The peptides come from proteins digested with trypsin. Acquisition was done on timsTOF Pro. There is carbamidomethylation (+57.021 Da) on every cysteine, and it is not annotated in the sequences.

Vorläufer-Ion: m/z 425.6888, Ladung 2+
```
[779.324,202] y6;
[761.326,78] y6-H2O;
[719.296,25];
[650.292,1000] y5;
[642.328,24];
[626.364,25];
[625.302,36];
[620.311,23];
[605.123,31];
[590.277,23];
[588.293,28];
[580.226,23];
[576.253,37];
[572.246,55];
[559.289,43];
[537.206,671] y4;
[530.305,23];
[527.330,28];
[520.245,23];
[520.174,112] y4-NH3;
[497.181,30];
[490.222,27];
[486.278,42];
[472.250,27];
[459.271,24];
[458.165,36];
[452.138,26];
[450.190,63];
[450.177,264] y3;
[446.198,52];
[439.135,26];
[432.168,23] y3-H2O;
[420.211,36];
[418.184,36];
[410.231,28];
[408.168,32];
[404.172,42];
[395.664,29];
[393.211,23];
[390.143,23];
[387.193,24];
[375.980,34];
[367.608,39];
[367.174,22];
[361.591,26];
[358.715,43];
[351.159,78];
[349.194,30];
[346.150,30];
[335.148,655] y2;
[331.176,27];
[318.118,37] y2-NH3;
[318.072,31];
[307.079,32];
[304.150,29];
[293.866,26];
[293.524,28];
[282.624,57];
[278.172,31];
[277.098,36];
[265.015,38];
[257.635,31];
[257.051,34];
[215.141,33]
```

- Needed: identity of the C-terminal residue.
  Residue: arginine (R).

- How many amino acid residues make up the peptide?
  The peptide has 7 residues.

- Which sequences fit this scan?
  AELSDCR
Est. probability: 0.99

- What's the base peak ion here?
  At m/z 650.292: y5, corresponding to the last 5 residues (LSDCR), charge 1+.

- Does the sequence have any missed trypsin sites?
  Zero.

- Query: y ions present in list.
  y2, y3, y4, y5 and y6.

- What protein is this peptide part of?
  UDP-3-O-acyl-N-acetylglucosamine deacetylase (lpxC, A0A0H3C9F2), residues 187 to 193.